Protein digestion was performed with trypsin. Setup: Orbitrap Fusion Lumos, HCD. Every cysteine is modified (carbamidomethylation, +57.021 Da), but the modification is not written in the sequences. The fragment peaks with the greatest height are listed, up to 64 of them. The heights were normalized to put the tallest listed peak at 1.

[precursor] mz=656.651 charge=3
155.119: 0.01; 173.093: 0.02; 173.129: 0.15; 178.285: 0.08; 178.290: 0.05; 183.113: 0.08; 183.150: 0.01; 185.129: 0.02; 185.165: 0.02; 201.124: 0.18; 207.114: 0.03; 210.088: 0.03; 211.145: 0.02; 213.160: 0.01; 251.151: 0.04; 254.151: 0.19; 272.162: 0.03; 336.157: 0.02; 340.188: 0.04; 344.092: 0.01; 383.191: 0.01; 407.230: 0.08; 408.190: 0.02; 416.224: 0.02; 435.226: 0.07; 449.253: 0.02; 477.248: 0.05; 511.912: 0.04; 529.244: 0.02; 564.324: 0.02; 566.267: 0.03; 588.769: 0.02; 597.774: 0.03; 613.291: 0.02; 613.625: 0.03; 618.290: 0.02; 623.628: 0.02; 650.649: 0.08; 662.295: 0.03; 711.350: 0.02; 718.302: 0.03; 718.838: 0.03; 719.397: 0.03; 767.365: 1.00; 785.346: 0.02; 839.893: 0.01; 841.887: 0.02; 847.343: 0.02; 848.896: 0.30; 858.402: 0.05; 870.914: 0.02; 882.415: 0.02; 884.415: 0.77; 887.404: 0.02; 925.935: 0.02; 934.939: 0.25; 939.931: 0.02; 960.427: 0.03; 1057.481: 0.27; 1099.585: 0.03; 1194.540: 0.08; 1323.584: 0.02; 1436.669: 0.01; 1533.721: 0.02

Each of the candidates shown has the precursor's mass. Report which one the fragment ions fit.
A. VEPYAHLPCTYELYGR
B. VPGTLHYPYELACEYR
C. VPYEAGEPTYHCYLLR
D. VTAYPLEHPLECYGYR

D, VTAYPLEHPLECYGYR.

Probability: 99%
Peaks accounted for: [(173.093, "internal-TA"), (173.129, "a2"), (183.113, "b2-H2O"), (183.150, "internal-PL-CO"), (201.124, "b2"), (211.145, "internal-PL"), (254.151, "b3-H2O"), (272.162, "b3"), (336.157, "internal-TAY"), (340.188, "internal-PLE"), (407.230, "a4"), (435.226, "b4"), (477.248, "internal-PLEH"), (529.244, "y8++"), (566.267, "y13+++"), (588.769, "y9-H2O++"), (597.774, "y9++"), (623.628, "y15+++"), (650.649, "p-H2O+++"), (662.295, "y10++"), (718.302, "y5"), (718.838, "y11++"), (767.365, "y12++"), (839.893, "y13-H2O++"), (847.343, "y6"), (848.896, "y13++"), (884.415, "y14++"), (925.935, "y15-H2O++"), (934.939, "y15++"), (960.427, "y7"), (1057.481, "y8"), (1194.540, "y9"), (1323.584, "y10"), (1436.669, "y11"), (1533.721, "y12")]